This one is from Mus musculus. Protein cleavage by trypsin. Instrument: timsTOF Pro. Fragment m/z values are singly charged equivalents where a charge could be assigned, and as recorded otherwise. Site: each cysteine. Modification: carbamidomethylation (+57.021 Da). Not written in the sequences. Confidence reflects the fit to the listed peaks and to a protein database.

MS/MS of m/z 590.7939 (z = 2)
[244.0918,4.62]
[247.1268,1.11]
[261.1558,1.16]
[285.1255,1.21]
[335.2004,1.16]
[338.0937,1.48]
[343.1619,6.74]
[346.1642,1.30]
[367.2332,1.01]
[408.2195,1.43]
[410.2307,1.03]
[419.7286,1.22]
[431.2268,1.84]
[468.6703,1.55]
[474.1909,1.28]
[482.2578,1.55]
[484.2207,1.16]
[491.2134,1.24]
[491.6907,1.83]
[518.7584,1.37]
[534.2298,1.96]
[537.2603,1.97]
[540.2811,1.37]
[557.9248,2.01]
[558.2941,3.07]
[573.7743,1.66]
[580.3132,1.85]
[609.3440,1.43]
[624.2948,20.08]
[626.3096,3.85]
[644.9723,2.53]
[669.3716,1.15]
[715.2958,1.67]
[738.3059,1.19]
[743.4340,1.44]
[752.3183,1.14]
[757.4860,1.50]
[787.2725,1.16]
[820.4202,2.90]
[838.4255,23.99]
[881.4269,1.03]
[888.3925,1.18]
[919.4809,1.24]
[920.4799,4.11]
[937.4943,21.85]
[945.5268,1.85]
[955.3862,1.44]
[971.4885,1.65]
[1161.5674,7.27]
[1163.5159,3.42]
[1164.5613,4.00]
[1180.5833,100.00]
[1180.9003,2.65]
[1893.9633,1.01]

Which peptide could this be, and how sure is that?
DQVK[hydroxyisobutyryl]SEFNK (fairly confident, 90%)

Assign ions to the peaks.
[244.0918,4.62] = b_2+
[247.1268,1.11] = n/a
[261.1558,1.16] = y_2+
[285.1255,1.21] = n/a
[335.2004,1.16] = n/a
[338.0937,1.48] = n/a
[343.1619,6.74] = b_3+
[346.1642,1.30] = n/a
[367.2332,1.01] = n/a
[408.2195,1.43] = y_3+
[410.2307,1.03] = n/a
[419.7286,1.22] = n/a
[431.2268,1.84] = n/a
[468.6703,1.55] = n/a
[474.1909,1.28] = n/a
[482.2578,1.55] = n/a
[484.2207,1.16] = n/a
[491.2134,1.24] = n/a
[491.6907,1.83] = n/a
[518.7584,1.37] = n/a
[534.2298,1.96] = n/a
[537.2603,1.97] = y_4+
[540.2811,1.37] = n/a
[557.9248,2.01] = n/a
[558.2941,3.07] = n/a
[573.7743,1.66] = n/a
[580.3132,1.85] = n/a
[609.3440,1.43] = n/a
[624.2948,20.08] = y_5+
[626.3096,3.85] = b_5-H2O+
[644.9723,2.53] = n/a
[669.3716,1.15] = n/a
[715.2958,1.67] = n/a
[738.3059,1.19] = n/a
[743.4340,1.44] = n/a
[752.3183,1.14] = n/a
[757.4860,1.50] = n/a
[787.2725,1.16] = n/a
[820.4202,2.90] = y_6-H2O+
[838.4255,23.99] = y_6+
[881.4269,1.03] = n/a
[888.3925,1.18] = n/a
[919.4809,1.24] = y_7-H2O+
[920.4799,4.11] = y_7-NH3+
[937.4943,21.85] = y_7+
[945.5268,1.85] = n/a
[955.3862,1.44] = n/a
[971.4885,1.65] = n/a
[1161.5674,7.27] = n/a
[1163.5159,3.42] = n/a
[1164.5613,4.00] = n/a
[1180.5833,100.00] = parent+
[1180.9003,2.65] = n/a
[1893.9633,1.01] = n/a

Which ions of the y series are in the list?
y2, y3, y4, y5, y6 and y7.

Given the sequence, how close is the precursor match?
The m/z should be 590.7959 in theory, so the error is -3.3 ppm.

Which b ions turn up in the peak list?
b2 and b3.

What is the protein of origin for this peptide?
CD63 antigen (Cd63, P41731), residues 109 to 117.